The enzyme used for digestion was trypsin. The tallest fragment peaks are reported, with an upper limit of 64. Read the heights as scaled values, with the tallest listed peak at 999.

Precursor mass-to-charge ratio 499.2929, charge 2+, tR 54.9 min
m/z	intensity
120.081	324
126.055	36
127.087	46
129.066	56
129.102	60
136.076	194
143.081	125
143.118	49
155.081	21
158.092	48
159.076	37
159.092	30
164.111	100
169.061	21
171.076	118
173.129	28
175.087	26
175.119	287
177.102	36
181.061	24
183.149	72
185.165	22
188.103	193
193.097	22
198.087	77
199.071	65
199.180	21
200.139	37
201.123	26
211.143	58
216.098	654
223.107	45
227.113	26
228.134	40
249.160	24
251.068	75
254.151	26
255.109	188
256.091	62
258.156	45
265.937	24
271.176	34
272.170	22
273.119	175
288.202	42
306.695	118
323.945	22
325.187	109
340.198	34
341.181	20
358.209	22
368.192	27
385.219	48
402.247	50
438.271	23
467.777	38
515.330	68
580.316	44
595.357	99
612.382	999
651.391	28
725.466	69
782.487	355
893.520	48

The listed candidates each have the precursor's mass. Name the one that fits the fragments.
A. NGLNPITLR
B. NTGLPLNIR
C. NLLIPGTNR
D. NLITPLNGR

Selected: B, NTGLPLNIR. Matching b and y ions: 2 for A, 10 for B, 2 for C and 2 for D.

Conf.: almost certain, 99%
Identified fragments: 158.092 (y_1-NH3); 159.076 (internal TG); 175.119 (y_1); 183.149 (internal LP-CO); 188.103 (a_2); 198.087 (b_2-H2O); 199.071 (b_2-NH3); 200.139 (internal LN-CO); 211.143 (internal LP); 216.098 (b_2); 228.134 (internal LN); 255.109 (b_3-H2O); 256.091 (b_3-NH3); 271.176 (y_2-NH3); 273.119 (b_3); 288.202 (y_2); 306.695 (y_5++); 325.187 (internal PLN); 368.192 (b_4-H2O); 385.219 (y_3-NH3); 402.247 (y_3); 438.271 (internal LPLN); 515.330 (y_4); 595.357 (y_5-NH3); 612.382 (y_5); 725.466 (y_6); 782.487 (y_7)